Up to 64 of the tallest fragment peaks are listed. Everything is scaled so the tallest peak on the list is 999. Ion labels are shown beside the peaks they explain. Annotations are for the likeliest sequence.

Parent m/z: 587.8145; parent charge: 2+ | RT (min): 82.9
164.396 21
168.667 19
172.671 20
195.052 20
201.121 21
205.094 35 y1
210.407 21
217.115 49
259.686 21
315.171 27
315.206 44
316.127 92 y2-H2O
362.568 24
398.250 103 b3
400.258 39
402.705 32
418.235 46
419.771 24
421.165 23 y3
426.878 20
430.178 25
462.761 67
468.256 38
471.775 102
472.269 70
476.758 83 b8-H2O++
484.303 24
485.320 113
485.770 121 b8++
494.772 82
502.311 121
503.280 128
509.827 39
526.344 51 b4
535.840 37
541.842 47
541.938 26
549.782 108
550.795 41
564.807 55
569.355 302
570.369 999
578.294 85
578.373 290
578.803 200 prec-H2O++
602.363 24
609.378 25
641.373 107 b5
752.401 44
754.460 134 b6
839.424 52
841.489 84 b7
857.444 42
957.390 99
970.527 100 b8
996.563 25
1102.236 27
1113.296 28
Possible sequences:
1. RLQKDISEW | 99%
Precursor error: +0.2 ppm; Matched intensity: 24%; Bonds covered: 6 of 8; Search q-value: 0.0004; Protein: Centriolin (CNTRL, Q7Z7A1); Protein positions: 1903-1911; Precursor neutral mass: 1173.614 Da; Stretches of unproven order: R1-Q3

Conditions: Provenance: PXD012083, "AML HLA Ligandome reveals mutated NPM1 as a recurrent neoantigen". The analysed material came from Homo sapiens. Experimental condition: material: peripheral blood mononuclear cells; clinical group: acute myeloid leukemia; extract: HLA-bound peptides (immunoprecipitation). No digest: the peptides were measured without adding a protease. MS/MS fragmentation: CID.